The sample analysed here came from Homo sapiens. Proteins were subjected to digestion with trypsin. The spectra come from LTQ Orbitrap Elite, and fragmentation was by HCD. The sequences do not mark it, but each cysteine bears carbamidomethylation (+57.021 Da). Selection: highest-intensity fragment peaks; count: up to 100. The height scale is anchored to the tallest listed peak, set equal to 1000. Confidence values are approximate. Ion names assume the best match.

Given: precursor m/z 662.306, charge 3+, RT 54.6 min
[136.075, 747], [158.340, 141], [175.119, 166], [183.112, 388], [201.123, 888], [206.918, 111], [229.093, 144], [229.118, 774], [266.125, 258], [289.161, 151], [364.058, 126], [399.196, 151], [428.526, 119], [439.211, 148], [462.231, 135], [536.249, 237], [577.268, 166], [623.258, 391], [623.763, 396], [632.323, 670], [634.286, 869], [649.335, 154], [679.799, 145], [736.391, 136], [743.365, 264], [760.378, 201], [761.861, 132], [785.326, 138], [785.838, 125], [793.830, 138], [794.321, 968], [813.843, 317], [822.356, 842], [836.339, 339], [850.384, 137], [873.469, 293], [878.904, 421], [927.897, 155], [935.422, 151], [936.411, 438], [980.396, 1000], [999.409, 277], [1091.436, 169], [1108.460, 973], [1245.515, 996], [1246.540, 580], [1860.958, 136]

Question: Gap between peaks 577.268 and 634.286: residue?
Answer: Taking the difference yields 57.018, in agreement with glycine (G), residue mass 57.021.

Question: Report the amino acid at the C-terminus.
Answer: Arginine, R.

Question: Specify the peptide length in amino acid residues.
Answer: It contains 17 residues.

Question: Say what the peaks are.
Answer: [(175.119, "y1"), (201.123, "a2"), (229.093, "int(NN)"), (229.118, "b2"), (266.125, "int(HQ)"), (289.161, "y2"), (399.196, "int(LGNN)"), (577.268, "y5"), (623.258, "y10^2+"), (623.763, "y10^2+ 13C"), (634.286, "y6"), (679.799, "y11^2+"), (785.326, "y13-NH3^2+"), (794.321, "y7"), (813.843, "y14-NH3^2+"), (822.356, "y14^2+"), (878.904, "y15^2+"), (927.897, "y16-NH3^2+"), (936.411, "y16^2+"), (980.396, "y8"), (1091.436, "y9-NH3"), (1108.460, "y9"), (1245.515, "y10")]

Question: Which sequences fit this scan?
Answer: LDLGNNIHQWCGSNSNR, probability 0.99

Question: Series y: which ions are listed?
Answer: y1, y2, y5, y6, y7, y8, y9, y10, y11, y14, y15 and y16.

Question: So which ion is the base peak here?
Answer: m/z 980.396, ion y8, the last 8 residues (WCGSNSNR), charge 1+.